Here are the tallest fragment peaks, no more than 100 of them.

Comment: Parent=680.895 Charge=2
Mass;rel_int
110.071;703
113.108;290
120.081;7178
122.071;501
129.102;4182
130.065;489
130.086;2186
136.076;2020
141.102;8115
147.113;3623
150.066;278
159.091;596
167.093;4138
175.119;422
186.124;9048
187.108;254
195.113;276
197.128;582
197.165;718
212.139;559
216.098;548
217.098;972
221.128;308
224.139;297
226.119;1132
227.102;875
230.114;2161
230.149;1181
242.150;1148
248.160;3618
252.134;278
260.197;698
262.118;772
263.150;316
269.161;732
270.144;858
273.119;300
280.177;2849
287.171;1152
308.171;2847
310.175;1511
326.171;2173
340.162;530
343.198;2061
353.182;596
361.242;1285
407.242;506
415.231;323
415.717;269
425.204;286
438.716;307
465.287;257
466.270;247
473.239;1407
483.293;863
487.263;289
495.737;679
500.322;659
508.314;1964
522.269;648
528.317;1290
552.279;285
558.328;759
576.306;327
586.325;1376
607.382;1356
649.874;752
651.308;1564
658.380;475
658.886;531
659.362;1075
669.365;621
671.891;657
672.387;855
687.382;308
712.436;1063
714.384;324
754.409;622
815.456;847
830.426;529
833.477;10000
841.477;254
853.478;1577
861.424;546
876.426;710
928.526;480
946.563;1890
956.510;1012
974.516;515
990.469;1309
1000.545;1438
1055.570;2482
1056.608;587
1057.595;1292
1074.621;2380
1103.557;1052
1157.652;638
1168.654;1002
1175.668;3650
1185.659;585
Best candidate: [Carbamidomethyl]-KTQIPEVFLTK
Estimated probability: 55%
Lower-ranked matches: K[Carbamidomethyl]TQIPEVFLTK (confidence 35%)
The fragments leave the site open.
From protein: Vitamin D-binding protein (GC, Q3MHN5); Residues: 352-362; Taxon: Bos taurus; Observed mass: 1359.775 Da
Annotated peaks under the best match:
147.113  y1+
248.160  y2+
361.242  y3+
508.314  y4+
607.382  y5+
833.477  y7+
946.563  y8+
1074.621  y9+
1175.668  y10+
186.124  b1+
287.171  b2+
415.231  b3+
528.317  b4+
754.409  b6+
853.478  b7+
1000.545  b8+
129.102  y1-H2O+
130.086  y1-NH3+
230.149  y2-H2O+
1056.608  y9-H2O+
1057.595  y9-NH3+
1157.652  y10-H2O+
269.161  b2-H2O+
270.144  b2-NH3+
500.322  a4+
671.891  precursor-H2O++
672.387  precursor-NH3++
227.102  internal PE
230.114  internal TQ
242.150  internal QI
326.171  internal PEV
343.198  internal TQI
473.239  internal PEVF
586.325  internal PEVFL
120.081  F immonium

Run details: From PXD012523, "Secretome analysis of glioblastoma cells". Derived from Homo sapiens. The sample: strain: LN308 glioblastoma cell line; material: conditioned medium (secretome); medium: serum-free DMEM; extract: ethanol-precipitated proteins, tryptic digest. Protein cleavage by trypsin. MS/MS on Q Exactive, fragmentation by HCD.